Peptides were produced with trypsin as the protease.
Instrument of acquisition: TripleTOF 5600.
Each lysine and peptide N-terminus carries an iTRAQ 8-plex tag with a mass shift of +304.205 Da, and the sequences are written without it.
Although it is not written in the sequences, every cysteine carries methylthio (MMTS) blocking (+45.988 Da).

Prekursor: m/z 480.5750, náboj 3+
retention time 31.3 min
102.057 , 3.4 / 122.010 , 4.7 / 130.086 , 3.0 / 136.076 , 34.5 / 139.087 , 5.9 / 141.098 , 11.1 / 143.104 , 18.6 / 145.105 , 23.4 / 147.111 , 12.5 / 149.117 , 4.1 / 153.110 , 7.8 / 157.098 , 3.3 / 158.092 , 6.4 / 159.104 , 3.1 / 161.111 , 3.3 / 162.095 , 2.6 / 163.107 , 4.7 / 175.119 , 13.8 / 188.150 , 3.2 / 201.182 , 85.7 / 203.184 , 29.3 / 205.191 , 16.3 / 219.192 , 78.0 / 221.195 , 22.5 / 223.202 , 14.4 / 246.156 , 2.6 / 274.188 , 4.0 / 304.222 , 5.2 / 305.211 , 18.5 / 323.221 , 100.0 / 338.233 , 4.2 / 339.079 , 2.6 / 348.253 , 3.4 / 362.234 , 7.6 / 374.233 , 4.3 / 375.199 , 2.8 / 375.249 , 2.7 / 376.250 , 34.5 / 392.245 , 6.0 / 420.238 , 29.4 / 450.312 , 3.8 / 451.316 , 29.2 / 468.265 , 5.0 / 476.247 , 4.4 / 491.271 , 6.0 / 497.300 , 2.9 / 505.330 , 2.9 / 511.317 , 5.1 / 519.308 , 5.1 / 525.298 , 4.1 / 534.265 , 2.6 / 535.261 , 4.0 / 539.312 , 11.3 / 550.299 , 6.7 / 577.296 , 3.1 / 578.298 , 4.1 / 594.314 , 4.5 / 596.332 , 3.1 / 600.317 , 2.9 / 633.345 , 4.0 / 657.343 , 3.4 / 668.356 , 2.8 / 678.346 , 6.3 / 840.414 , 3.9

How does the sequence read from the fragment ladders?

The precursor is at m/z 480.5750, its charge is 3+, and its neutral mass is 1438.703 Da.

y series, C-terminal residue first, counted from water plus a proton (19.018):
y1 451.316: +432.298 = K(+304.21)
y2 600.317: +149.001 = C(+45.99)
y3 657.343: +57.026 = G
Mass difference, last y ion to MH+: 782.37 = residues left unassigned

b series from the N-terminal end, starting value H+ (1.007):
b1 376.250: +375.243 = A with the terminal +304.21
b2 539.312: +163.062 = Y
b3 668.356: +129.044 = E
b5 840.414: +172.058 = a gap (could be D + G, in either order)
From the final b ion to the full peptide (MH+, water subtracted): 581.29 = a gap (could be C(+45.99) + K(+304.21), in either order)

Between the cleavages of b 668.356 and y 657.343, by the precursor mass: 115.02 = D

The matched peptide is AYEDGCK, calculated mass 1438.705 Da.

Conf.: 99%
Annotation: 136.076 is imm. Y, 305.211 is intact tag, 348.253 is a1, 376.250 is b1, 451.316 is y1, 511.317 is a2, 539.312 is b2, 600.317 is y2, 657.343 is y3, 668.356 is b3, 840.414 is b5